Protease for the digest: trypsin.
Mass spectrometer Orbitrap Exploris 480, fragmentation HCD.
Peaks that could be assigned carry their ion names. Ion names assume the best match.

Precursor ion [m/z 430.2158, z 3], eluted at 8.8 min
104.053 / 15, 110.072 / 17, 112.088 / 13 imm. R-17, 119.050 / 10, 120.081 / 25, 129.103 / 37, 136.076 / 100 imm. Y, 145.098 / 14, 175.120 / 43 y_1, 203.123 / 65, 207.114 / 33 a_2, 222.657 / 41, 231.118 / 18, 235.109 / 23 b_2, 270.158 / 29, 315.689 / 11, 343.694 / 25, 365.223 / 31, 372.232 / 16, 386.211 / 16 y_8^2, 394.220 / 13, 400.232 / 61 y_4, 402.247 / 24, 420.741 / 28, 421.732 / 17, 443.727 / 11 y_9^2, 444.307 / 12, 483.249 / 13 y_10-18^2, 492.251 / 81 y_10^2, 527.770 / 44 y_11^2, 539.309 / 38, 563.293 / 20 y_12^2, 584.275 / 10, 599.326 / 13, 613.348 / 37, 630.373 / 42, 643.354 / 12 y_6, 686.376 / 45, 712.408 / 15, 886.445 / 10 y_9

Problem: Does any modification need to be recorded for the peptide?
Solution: Modifications to report: none.

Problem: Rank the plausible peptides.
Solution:
1. YAAPDGAKDPAGR: confident

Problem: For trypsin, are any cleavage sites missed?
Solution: 1 missed: after K8.

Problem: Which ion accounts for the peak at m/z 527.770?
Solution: The m/z 527.770 peak is y_11^2, meaning the last 11 residues (APDGAKDPAGR), charge 2+.

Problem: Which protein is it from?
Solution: Cytochrome C (C3Y92_04105, A0A4P6HHI8, Solidesulfovibrio carbinolicus), residues 505 to 517.

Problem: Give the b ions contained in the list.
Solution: b2.